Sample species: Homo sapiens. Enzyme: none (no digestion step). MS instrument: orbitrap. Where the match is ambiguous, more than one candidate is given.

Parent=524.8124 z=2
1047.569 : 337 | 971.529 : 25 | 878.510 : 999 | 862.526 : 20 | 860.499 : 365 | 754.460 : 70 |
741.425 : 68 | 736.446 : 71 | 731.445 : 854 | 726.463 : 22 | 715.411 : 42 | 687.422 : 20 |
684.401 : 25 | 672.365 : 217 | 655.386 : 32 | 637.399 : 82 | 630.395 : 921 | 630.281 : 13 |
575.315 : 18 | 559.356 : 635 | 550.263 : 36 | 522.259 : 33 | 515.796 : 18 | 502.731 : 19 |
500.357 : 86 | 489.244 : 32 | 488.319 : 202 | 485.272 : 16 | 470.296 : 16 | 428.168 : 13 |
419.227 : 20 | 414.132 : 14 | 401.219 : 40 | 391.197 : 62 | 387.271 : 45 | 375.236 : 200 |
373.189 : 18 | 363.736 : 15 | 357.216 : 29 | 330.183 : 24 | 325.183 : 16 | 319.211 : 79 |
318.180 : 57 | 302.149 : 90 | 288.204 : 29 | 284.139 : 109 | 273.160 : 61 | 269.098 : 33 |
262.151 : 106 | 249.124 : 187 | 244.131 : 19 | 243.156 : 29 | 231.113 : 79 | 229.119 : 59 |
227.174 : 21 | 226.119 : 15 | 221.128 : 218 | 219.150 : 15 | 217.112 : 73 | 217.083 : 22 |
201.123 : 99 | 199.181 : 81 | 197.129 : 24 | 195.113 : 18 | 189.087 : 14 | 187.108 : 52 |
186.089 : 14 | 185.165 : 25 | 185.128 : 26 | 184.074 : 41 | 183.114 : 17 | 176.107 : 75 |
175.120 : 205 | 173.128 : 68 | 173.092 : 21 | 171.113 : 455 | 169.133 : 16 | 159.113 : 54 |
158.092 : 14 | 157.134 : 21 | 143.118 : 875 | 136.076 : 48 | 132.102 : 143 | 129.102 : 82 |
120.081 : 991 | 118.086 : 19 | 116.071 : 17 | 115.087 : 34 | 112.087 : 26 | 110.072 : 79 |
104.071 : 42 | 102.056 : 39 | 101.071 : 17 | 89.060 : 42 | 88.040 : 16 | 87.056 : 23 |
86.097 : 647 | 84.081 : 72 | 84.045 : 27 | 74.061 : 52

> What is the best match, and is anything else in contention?
AVFTAAIISR, 99%

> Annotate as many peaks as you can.
imm. T = 74.061, imm. L/I = 86.097, imm. R-NH3 = 112.087, imm. F = 120.081, a2 = 143.118, int(AI-CO) = 157.134, y1-NH3 = 158.092, b2 = 171.113, int(TA) = 173.092, int(IS-CO) = 173.128, y1 = 175.120, int(IS-H2O) = 183.114, int(AI) = 185.128, int(II-CO) = 199.181, int(IS) = 201.123, int(FT-CO) = 221.128, int(TAA-H2O) = 226.119, int(II) = 227.174, int(FT-H2O) = 231.113, int(TAA) = 244.131, int(FT) = 249.124, y2 = 262.151, b3 = 318.180, y7-H2O 2+ = 357.216, y3 = 375.236, int(FTAA) = 391.197, b4-H2O = 401.219, b4 = 419.227, y4 = 488.319, y5 = 559.356, y6 = 630.395, y7 = 731.445, y8-H2O = 860.499, y8 = 878.510